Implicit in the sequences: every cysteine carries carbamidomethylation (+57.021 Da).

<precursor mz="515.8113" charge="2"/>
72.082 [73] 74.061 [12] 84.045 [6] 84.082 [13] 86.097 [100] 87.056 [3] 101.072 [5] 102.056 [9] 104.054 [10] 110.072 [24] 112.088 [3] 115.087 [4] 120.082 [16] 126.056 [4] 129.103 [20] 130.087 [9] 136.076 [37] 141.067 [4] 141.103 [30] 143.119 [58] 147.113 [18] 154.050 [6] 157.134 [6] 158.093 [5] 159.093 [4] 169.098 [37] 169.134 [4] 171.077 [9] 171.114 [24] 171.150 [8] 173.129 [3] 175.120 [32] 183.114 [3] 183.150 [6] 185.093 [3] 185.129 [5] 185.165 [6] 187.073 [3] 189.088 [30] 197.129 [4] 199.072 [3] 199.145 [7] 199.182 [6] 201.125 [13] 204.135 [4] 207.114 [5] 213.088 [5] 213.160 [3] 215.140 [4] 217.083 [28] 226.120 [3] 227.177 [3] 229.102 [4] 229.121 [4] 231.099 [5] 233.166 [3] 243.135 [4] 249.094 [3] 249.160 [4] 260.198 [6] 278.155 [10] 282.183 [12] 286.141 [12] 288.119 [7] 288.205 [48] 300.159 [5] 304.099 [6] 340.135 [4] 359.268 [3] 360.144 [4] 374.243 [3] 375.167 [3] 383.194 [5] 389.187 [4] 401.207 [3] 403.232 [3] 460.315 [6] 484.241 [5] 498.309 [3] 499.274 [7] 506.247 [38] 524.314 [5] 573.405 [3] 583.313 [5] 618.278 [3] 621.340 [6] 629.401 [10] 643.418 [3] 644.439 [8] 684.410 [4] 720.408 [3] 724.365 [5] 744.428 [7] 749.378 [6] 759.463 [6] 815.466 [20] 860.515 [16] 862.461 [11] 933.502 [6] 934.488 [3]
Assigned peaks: 147.113 y1 | 260.198 y2 | 359.268 y3 | 460.315 y4 | 573.405 y5 | 644.439 y6 | 759.463 y7 | 860.515 y8 | 171.114 b2 | 129.103 y1-H2O | 130.087 y1-NH3 | 143.119 a2 | 288.119 TDA internal | 300.159 DAL internal | 401.207 TDAL internal | 72.082 imm V | 74.061 imm T | 84.082 imm K-NH3 | 86.097 imm L/I
Best hit: AVTDALTVLK (0.99)
Modified residues: none; Calculated mass: 1029.6070 Da; Error: +1.0 ppm; Cleavages seen: 8 of 9; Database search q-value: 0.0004; Source protein: 1-acyl-sn-glycerol-3-phosphate acyltransferase (plsC4, A0ABY3ZEJ3); Position in protein: 107-116; Neutral mass: 1029.608 Da

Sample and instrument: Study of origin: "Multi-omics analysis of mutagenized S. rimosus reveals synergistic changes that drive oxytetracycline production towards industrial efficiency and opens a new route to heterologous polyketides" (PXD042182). The sample derives from Streptomyces rimosus subsp. rimosus. Sample conditions: material: cells. Protease: trypsin. Spectra from Q Exactive HF. The software merged each recognised isotope cluster into one peak at charge 1.